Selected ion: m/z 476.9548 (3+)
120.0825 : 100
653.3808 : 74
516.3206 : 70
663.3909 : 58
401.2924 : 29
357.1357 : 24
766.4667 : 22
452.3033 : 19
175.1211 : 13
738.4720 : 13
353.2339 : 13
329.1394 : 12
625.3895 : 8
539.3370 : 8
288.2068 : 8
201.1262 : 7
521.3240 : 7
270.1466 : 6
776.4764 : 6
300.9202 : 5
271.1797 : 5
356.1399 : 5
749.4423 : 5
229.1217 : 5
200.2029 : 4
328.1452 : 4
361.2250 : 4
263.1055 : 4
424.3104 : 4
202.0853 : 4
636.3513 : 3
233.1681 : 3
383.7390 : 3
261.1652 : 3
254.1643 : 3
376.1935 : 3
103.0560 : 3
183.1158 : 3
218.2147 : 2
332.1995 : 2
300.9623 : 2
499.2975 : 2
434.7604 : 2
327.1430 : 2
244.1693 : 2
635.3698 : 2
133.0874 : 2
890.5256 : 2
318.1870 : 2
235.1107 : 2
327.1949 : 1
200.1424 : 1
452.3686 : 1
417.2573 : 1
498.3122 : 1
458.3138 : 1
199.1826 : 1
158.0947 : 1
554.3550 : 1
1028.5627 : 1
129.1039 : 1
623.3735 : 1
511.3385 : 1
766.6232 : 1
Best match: RPVVSNLFDLLR
Probability correct: 0.99
Modifications: none | Chemical formula: C65H109N19O17 | Monoisotopic mass: 1427.8249 Da | Cleavages seen: 10 of 11 | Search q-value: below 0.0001 | Precursor neutral mass: 1427.843 Da
Peak identities: 120.0825 = immonium F, 158.0947 = y1-NH3, 175.1211 = y1, 201.1262 = internal-DL-CO, 202.0853 = internal-SN, 229.1217 = internal-DL, 235.1107 = internal-FD-CO, 254.1643 = b2, 261.1652 = b5-H2O^2, 263.1055 = internal-FD, 271.1797 = y2-NH3, 288.2068 = y2, 318.1870 = b6-H2O^2, 327.1949 = b6^2, 332.1995 = y5^2, 353.2339 = b3, 376.1935 = internal-LFD, 383.7390 = b7^2, 401.2924 = y3, 424.3104 = a4, 452.3033 = b4, 498.3122 = y4-H2O, 499.2975 = y4-NH3, 511.3385 = a5, 516.3206 = y4, 521.3240 = b5-H2O, 539.3370 = b5, 625.3895 = a6, 635.3698 = b6-H2O, 636.3513 = b6-NH3, 653.3808 = b6, 663.3909 = y5, 738.4720 = a7, 749.4423 = b7-NH3, 766.4667 = b7, 776.4764 = y6, 890.5256 = y7, 1028.5627 = b9

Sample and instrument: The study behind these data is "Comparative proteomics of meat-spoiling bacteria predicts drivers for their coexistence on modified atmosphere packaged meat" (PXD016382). Recorded for this sample: material: bacterial cells; medium: meat simulation medium; time: exponential growth phase. The sample was digested using trypsin. The mass spectrometer used was Q Exactive HF-X, with HCD as the fragmentation method.